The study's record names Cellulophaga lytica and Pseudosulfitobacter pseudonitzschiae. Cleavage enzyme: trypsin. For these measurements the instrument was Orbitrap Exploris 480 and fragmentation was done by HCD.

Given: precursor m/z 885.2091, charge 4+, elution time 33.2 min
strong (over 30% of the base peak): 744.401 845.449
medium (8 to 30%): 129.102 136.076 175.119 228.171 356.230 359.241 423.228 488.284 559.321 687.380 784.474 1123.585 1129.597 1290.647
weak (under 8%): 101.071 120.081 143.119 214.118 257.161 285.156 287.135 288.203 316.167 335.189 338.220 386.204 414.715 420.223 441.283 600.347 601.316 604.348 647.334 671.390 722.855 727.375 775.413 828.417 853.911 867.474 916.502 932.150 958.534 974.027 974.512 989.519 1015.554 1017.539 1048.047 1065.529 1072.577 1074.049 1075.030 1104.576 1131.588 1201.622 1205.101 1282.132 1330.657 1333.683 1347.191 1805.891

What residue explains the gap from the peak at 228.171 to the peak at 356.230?
The spacing of 128.059 matches glutamine (Q), whose residue mass is 128.059.

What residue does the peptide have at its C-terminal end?
R, arginine.

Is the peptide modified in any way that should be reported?
No.

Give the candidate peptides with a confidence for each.
1. VKQPFALTSNDENFDVKVNVYGGGITGQAEAIR, 95%
2. KVQPFALTSNDENFDVKVNVYGGGITGQAEAIR, 5%
These differ by one swap of neighbours.

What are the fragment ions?
101.071	Q immonium
120.081	F immonium
136.076	Y immonium
175.119	y1
214.118	internal VN
228.171	b2
257.161	internal KQ
285.156	internal GGGI
287.135	internal TGQ
288.203	y2
316.167	internal PFA
335.189	y6-H2O++
338.220	b3-H2O
356.230	b3
359.241	y3
414.715	y8-NH3++
423.228	y8++
441.283	internal VKVN
488.284	y4
559.321	y5
600.347	b5
601.316	b11++
671.390	b6
687.380	y6
722.855	b13++
727.375	y7-NH3
744.401	y7
784.474	b7
828.417	y8-NH3
845.449	y8
853.911	b15++
916.502	y18++
932.150	b26+++
958.534	y9
974.027	y19++
1015.554	y10
1065.529	b19-NH3++
1072.577	y11
1074.049	b19++
1104.576	y21++
1123.585	b20++
1129.597	y12
1201.622	b11
1205.101	b21++
1282.132	b24-NH3++
1290.647	b24++
1330.657	b12
1347.191	b25++

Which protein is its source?
Small ribosomal subunit protein uS9 (rpsI, F0RC29, Cellulophaga lytica), residues 46 to 78.

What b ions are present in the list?
b2, b3, b5, b6, b7, b11, b12, b13, b15, b19, b20, b21, b24, b25 and b26.

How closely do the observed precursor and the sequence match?
Theoretical m/z 885.2048; mass error +4.9 ppm.

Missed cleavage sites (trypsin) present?
2 altogether: after K2 and K17.